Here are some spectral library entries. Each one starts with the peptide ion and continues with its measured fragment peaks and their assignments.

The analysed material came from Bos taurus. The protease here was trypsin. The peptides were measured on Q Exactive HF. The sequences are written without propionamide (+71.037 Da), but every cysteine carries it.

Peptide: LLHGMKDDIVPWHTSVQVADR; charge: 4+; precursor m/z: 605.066
    pic 1012.52 / 20 [y9]
    pic 910.44 / 17 [b8]
    pic 875.46 / 48 [y8]
    pic 850.43 / 15
    pic 793.89 / 66
    pic 774.41 / 36 [y7]
    pic 769.40 / 15
    pic 768.41 / 31
    pic 712.36 / 32
    pic 697.86 / 19 [y12++]
    pic 687.37 / 14 [y6]
    pic 655.35 / 15
    pic 654.86 / 38
    pic 648.33 / 55 [y11++]
    pic 639.32 / 28 [y11-H2O++]
    pic 631.35 / 19
    pic 598.31 / 17
    pic 588.31 / 23 [y5]
    pic 562.80 / 17
    pic 560.31 / 18
    pic 512.27 / 18 [b9++]
    pic 506.76 / 22 [y9++]
    pic 505.26 / 18
    pic 498.26 / 36
    pic 497.75 / 21 [y9-H2O++]
    pic 460.25 / 17 [y4]
    pic 455.73 / 19 [b8++]
    pic 434.72 / 23
    pic 390.21 / 14
    pic 385.19 / 16
    pic 364.23 / 14 [b3]
    pic 227.18 / 42 [b2]
    pic 215.14 / 15
    pic 201.12 / 18
    pic 199.18 / 100 [a2]
    pic 185.16 / 22
    pic 185.13 / 15
    pic 183.15 / 17
    pic 175.12 / 57 [y1]
    pic 173.13 / 22
Assignment confidence: 0.99

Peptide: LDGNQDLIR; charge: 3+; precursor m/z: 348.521
    pic 516.31 / 8 [y4]
    pic 481.28 / 4
    pic 472.28 / 5
    pic 437.22 / 5
    pic 417.21 / 5
    pic 401.29 / 21 [y3]
    pic 400.18 / 5 [b4]
    pic 350.60 / 10
    pic 343.21 / 4
    pic 341.59 / 4
    pic 314.61 / 13
    pic 293.08 / 6
    pic 288.20 / 33 [y2]
    pic 286.14 / 5 [b3]
    pic 282.11 / 7
    pic 272.17 / 10
    pic 257.09 / 13
    pic 235.15 / 4
    pic 230.13 / 4
    pic 229.12 / 9 [b2]
    pic 201.12 / 12 [a2]
    pic 199.18 / 4
    pic 196.14 / 3
    pic 187.15 / 6
    pic 175.12 / 43 [y1]
    pic 158.09 / 5 [y1-NH3]
    pic 155.08 / 4
    pic 147.11 / 12
    pic 136.08 / 7
    pic 130.09 / 8
    pic 129.10 / 15
    pic 120.08 / 15
    pic 110.07 / 5
    pic 104.05 / 4
    pic 101.07 / 3 [Imm-Q]
    pic 88.04 / 12 [Imm-D]
    pic 86.10 / 100 [Imm-L/I]
    pic 84.08 / 13
    pic 84.04 / 26 [Imm-Q-NH3]
    pic 74.06 / 11
Assignment confidence: 0.99

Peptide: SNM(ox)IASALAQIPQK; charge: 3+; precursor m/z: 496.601
    pic 804.40 / 12
    pic 797.49 / 10 [y7]
    pic 795.38 / 27
    pic 691.31 / 17 [b7]
    pic 690.30 / 14
    pic 684.40 / 55 [y6]
    pic 673.30 / 20 [b7-H2O]
    pic 666.35 / 15
    pic 658.33 / 13
    pic 613.36 / 15 [y5]
    pic 578.31 / 15
    pic 507.27 / 11
    pic 489.17 / 10
    pic 485.31 / 15 [y4]
    pic 372.22 / 100 [y3]
    pic 349.12 / 13 [b3]
    pic 258.14 / 14 [y2-NH3]
    pic 253.09 / 12
    pic 244.17 / 10
    pic 226.12 / 32
    pic 213.16 / 9
    pic 212.96 / 21
    pic 200.10 / 16
    pic 187.14 / 23
    pic 185.16 / 21
    pic 175.12 / 18
    pic 173.13 / 23
    pic 171.15 / 20
    pic 159.09 / 9
    pic 157.13 / 12
    pic 147.11 / 25 [y1]
    pic 136.08 / 20
    pic 133.06 / 9
    pic 130.09 / 23 [y1-NH3]
    pic 129.10 / 44 [y1-H2O]
    pic 120.09 / 9
    pic 120.08 / 63
    pic 115.09 / 10
    pic 110.07 / 19
    pic 104.05 / 19 [Imm-M]
Assignment confidence: 0.99

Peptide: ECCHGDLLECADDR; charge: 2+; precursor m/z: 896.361
    pic 1314.57 / 29 [y11]
    pic 1178.50 / 19
    pic 1177.51 / 49 [y10]
    pic 1005.46 / 27 [y8]
    pic 939.25 / 22
    pic 887.35 / 100 [precursor-H2O++]
    pic 744.81 / 27 [y12++]
    pic 657.79 / 34 [y11++]
    pic 650.25 / 16 [y5]
    pic 405.17 / 17 [y3]
    pic 290.14 / 46 [y2]
    pic 212.96 / 35
    pic 187.14 / 14
    pic 182.88 / 13
    pic 175.12 / 28 [y1]
    pic 136.85 / 15
Assignment confidence: 0.99

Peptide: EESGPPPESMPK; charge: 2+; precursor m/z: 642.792
    pic 1026.50 / 31 [y10]
    pic 939.46 / 15 [y9]
    pic 882.44 / 50 [y8]
    pic 785.39 / 100 [y7]
    pic 689.33 / 15
    pic 688.34 / 47 [y6]
    pic 496.28 / 31
    pic 478.27 / 16
    pic 441.72 / 75 [y8++]
    pic 395.23 / 30
    pic 393.20 / 28 [y7++]
    pic 385.14 / 33 [b4-H2O]
    pic 367.13 / 24
    pic 361.25 / 25
    pic 328.11 / 16 [b3-H2O]
    pic 310.10 / 28
    pic 282.15 / 15
    pic 282.11 / 15
    pic 259.37 / 12
    pic 259.09 / 23 [b2]
    pic 248.16 / 96
    pic 244.17 / 44 [y2]
    pic 241.08 / 30 [b2-H2O]
    pic 231.10 / 40 [a2]
    pic 230.15 / 26
    pic 213.09 / 13
    pic 212.98 / 36
    pic 212.95 / 24
    pic 207.93 / 11
    pic 197.00 / 14
    pic 195.08 / 13
    pic 155.08 / 12 [internal GP]
    pic 147.11 / 33 [y1]
    pic 145.06 / 14 [internal SG]
    pic 136.08 / 38
    pic 129.10 / 25 [y1-H2O]
    pic 127.09 / 12 [internal GP-CO]
    pic 102.06 / 16 [a1]
Assignment confidence: 0.99

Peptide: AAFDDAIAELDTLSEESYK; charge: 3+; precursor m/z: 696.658
    pic 1366.63 / 11 [y12-H2O]
    pic 1184.57 / 12 [y10]
    pic 1166.55 / 9 [y10-H2O]
    pic 1071.48 / 44 [y9]
    pic 1053.48 / 15 [y9-H2O]
    pic 992.58 / 7
    pic 956.45 / 27 [y8]
    pic 904.41 / 12 [b9]
    pic 855.41 / 32 [y7]
    pic 775.37 / 13 [b8]
    pic 742.32 / 100 [y6]
    pic 704.32 / 18 [b7]
    pic 655.29 / 22 [y5]
    pic 591.24 / 19 [b6]
    pic 582.34 / 8
    pic 573.23 / 8 [b6-H2O]
    pic 526.25 / 16 [y4]
    pic 520.20 / 11 [b5]
    pic 502.19 / 8 [b5-H2O]
    pic 449.17 / 13 [internal AFDD]
    pic 397.21 / 21 [y3]
    pic 378.13 / 12 [internal FDD]
    pic 371.19 / 7 [internal DAIA]
    pic 314.17 / 9 [internal IAE]
    pic 312.15 / 8
    pic 310.17 / 12 [y2]
    pic 302.10 / 15 [internal DDA]
    pic 300.15 / 10 [internal DAI]
    pic 263.10 / 8 [internal FD]
    pic 249.13 / 8
    pic 229.12 / 14 [internal LD]
    pic 217.08 / 13 [internal DT]
    pic 215.14 / 9 [internal TL]
    pic 201.12 / 9 [internal LS]
    pic 201.09 / 22 [internal AE]
    pic 199.07 / 9 [internal DT-H2O]
    pic 189.09 / 8 [internal DT-CO]
    pic 187.14 / 17 [internal TL-CO]
    pic 173.09 / 8 [internal AE-CO]
    pic 147.11 / 15 [y1]
Assignment confidence: 0.99